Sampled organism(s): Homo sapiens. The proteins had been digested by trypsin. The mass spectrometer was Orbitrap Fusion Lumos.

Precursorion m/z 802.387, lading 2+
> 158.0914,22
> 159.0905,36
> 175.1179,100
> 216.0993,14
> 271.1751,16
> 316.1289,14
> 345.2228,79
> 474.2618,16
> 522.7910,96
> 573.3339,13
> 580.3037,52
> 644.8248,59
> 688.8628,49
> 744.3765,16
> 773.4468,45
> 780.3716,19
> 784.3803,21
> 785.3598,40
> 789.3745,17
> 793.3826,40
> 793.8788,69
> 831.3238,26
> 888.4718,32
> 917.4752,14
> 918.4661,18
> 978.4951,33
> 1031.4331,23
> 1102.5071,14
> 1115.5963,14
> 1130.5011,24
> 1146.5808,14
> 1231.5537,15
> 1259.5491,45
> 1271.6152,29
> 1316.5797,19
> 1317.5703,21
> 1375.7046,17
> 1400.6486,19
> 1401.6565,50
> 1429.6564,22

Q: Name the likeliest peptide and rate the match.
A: WEEDRDTVVEGLR
How sure: 0.99

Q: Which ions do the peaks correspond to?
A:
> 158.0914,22 [y1-NH3]
> 159.0905,36 [immonium W]
> 175.1179,100 [y1]
> 216.0993,14 [?]
> 271.1751,16 [y2-NH3]
> 316.1289,14 [b2]
> 345.2228,79 [y3]
> 474.2618,16 [y4]
> 522.7910,96 [y9²⁺]
> 573.3339,13 [y5]
> 580.3037,52 [y10²⁺]
> 644.8248,59 [y11²⁺]
> 688.8628,49 [?]
> 744.3765,16 [?]
> 773.4468,45 [y7]
> 780.3716,19 [?]
> 784.3803,21 [?]
> 785.3598,40 [?]
> 789.3745,17 [?]
> 793.3826,40 [precursor-H2O²⁺]
> 793.8788,69 [precursor-NH3²⁺]
> 831.3238,26 [b6]
> 888.4718,32 [y8]
> 917.4752,14 [?]
> 918.4661,18 [?]
> 978.4951,33 [?]
> 1031.4331,23 [b8]
> 1102.5071,14 [a9]
> 1115.5963,14 [?]
> 1130.5011,24 [b9]
> 1146.5808,14 [?]
> 1231.5537,15 [a10]
> 1259.5491,45 [b10]
> 1271.6152,29 [y11-NH3]
> 1316.5797,19 [b11]
> 1317.5703,21 [?]
> 1375.7046,17 [?]
> 1400.6486,19 [y12-NH3]
> 1401.6565,50 [a12]
> 1429.6564,22 [b12]